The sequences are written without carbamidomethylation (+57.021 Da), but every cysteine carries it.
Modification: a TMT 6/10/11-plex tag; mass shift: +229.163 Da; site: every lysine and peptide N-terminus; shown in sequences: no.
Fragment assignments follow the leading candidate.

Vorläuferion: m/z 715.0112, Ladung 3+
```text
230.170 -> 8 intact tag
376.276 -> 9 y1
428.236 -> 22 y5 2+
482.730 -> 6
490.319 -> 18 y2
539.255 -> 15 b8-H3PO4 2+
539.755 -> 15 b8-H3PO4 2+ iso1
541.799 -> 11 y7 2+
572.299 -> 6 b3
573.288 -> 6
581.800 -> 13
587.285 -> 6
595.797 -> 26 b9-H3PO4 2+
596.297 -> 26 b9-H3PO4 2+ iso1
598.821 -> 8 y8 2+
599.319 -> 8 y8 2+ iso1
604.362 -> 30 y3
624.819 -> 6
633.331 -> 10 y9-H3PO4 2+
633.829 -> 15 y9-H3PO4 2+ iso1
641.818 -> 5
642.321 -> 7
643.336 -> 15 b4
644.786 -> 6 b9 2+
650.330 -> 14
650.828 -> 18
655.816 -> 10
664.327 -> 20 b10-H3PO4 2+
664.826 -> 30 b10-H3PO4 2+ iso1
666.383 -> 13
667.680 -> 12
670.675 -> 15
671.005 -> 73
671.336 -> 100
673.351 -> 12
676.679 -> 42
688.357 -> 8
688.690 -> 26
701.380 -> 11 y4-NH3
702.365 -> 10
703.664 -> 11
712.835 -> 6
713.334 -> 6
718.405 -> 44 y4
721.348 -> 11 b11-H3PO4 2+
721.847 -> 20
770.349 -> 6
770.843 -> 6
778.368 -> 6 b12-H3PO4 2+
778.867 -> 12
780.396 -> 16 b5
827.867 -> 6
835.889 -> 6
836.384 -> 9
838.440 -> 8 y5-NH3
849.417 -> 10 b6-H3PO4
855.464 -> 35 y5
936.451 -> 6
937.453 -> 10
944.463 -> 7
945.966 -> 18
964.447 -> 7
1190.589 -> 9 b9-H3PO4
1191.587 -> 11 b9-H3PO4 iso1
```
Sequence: NNNAHS[Phospho]NNIHNNNK (99%)
Modified residues: phosphorylation on S6
Formula: C78[13C]8H138N29[15N]2O31P
Precursor mass error: -0.2 ppm
Explained intensity: 46%
Backbone bonds with an ion: 10 of 13
Taxon: Plasmodium falciparum
Neutral mass: 2142.012 Da

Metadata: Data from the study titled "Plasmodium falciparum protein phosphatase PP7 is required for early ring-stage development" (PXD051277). The sample comes from Plasmodium falciparum 3D7. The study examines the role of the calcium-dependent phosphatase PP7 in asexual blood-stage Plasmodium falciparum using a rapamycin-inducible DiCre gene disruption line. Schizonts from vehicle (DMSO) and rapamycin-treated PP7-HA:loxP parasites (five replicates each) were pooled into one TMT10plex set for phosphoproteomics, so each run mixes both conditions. The sample: strain: 3D7 DiCre PP7-HA:loxP; material: schizonts (saponin-lysed parasite pellet); medium: RPMI 1640 with Albumax II in human erythrocytes; extract: SMOAC phosphopeptide enrichment, basic reversed-phase fractionation; tmt channels: vehicle (DMSO) vs rapamycin-induced PP7 disruption, 5 each; fraction: fraction 4. Proteins were digested with trypsin. Peptides were fragmented with CID and the spectra were recorded on Orbitrap Eclipse.